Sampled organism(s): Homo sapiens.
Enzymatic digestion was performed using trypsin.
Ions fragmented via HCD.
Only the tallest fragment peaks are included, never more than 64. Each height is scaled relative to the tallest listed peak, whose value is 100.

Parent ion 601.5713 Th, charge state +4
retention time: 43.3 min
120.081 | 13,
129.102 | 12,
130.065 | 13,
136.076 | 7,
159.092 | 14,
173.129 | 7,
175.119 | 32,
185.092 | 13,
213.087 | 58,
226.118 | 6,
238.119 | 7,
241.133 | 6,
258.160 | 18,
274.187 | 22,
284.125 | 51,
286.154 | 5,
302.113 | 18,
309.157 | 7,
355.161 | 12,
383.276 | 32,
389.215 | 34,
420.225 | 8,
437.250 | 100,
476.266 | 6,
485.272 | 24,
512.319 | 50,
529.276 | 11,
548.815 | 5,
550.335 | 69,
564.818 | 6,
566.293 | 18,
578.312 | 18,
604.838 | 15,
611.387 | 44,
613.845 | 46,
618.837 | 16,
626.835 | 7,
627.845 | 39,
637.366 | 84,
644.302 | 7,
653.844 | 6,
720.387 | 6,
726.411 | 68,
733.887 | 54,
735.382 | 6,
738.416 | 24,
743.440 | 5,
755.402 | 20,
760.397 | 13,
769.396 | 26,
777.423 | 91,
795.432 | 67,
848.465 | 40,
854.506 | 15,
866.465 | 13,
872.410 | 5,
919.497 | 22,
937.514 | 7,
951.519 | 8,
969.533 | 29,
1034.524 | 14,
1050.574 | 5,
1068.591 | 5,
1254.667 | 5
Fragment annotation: 136.076 immonium Y, 159.092 immonium W, 175.119 y1, 185.092 int(PD-CO), 213.087 int(PD), 258.160 int(WV-CO), 274.187 y2, 284.125 int(PDA), 286.154 int(WV), 302.113 int(DW), 355.161 int(PDAA), 383.276 b3, 389.215 y7-H2O 2+, 420.225 y3-NH3, 437.250 y3, 476.266 b8-H2O 2+, 485.272 b8 2+, 512.319 b4, 529.276 int(KDWV), 550.335 y4, 566.293 y11-H2O 2+, 578.312 b9 2+, 611.387 b5, 618.837 b10-H2O 2+, 627.845 b10 2+, 637.366 y5, 726.411 b6, 733.887 b12 2+, 738.416 y6, 760.397 b13-H2O 2+, 769.396 b13 2+, 777.423 y7-H2O, 795.432 y7, 848.465 y8-H2O, 854.506 b7, 866.465 y8, 919.497 y9-H2O, 937.514 y9, 951.519 b8-H2O, 969.533 b8, 1034.524 y10-H2O, 1254.667 b10
Peptide matches:
  RLIEVDKDWVPDAAGTSLYVR (99%)
PTMs: none; Molecular formula: C108H171N29O33; Intensity explained: 86%; Protein: Branched-chain-amino-acid aminotransferase, mitochondrial (BCAT2, O15382); Residues: 150-170; Observed mass: 2402.256 Da; Residues the ladder does not order: R1-I3, P11-D12